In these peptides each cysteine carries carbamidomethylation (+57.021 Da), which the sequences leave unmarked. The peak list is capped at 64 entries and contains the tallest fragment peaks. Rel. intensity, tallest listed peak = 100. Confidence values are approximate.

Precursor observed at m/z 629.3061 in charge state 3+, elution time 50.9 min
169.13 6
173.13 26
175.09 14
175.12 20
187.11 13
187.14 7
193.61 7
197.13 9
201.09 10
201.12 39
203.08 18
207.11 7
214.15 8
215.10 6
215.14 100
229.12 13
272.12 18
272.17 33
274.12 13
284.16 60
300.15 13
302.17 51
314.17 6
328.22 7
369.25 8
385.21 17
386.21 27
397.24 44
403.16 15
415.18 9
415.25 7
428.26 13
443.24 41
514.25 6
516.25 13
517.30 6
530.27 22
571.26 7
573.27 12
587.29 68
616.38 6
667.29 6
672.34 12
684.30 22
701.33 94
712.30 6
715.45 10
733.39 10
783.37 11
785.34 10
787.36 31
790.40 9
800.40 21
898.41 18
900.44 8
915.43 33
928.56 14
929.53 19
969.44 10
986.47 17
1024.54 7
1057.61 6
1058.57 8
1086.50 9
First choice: MAAELGVDLADVNGSGPGGR
ID confidence: 0.99
PTMs: none
Molecular formula: C77H128N24O29S
Explained intensity: 55%
Backbone bonds with an ion: 16 of 19
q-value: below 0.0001
Order not fixed by the main ion series: M1-A2, P17-G19
Annotation:
169.13 6 <?>
173.13 26 <?>
175.09 14 <a2+>
175.12 20 <y1+>
187.11 13 <?>
187.14 7 <?>
193.61 7 <y4++>
197.13 9 <?>
201.09 10 <int(AE)>
201.12 39 <int(DL-CO)>
203.08 18 <b2+>
207.11 7 <?>
214.15 8 <?>
215.10 6 <?>
215.14 100 <?>
229.12 13 <int(DL)>
272.12 18 <int(AAE)>
272.17 33 <?>
274.12 13 <b3+>
284.16 60 <?>
300.15 13 <int(ELG)>
302.17 51 <?>
314.17 6 <int(AEL)>
328.22 7 <?>
369.25 8 <?>
385.21 17 <int(AAEL)>
386.21 27 <y4+>
397.24 44 <?>
403.16 15 <b4+>
415.18 9 <int(DLAD)>
415.25 7 <?>
428.26 13 <?>
443.24 41 <y5+>
514.25 6 <?>
516.25 13 <b5+>
517.30 6 <?>
530.27 22 <y6+>
571.26 7 <?>
573.27 12 <b6+>
587.29 68 <y7+>
616.38 6 <?>
667.29 6 <?>
672.34 12 <b7+>
684.30 22 <y8-NH3+>
701.33 94 <y8+>
712.30 6 <?>
715.45 10 <?>
733.39 10 <?>
783.37 11 <y9-NH3+>
785.34 10 <?>
787.36 31 <b8+>
790.40 9 <?>
800.40 21 <y9+>
898.41 18 <y10-NH3+>
900.44 8 <b9+>
915.43 33 <y10+>
928.56 14 <?>
929.53 19 <?>
969.44 10 <y11-NH3+>
986.47 17 <y11+>
1024.54 7 <?>
1057.61 6 <?>
1058.57 8 <?>
1086.50 9 <?>

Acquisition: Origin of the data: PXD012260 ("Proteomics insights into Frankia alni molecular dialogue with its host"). This one is from Frankia alni ACN14a. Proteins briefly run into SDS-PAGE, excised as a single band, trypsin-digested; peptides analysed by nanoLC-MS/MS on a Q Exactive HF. Conditions of this sample: strain: ACN14a. Digestion was done with trypsin.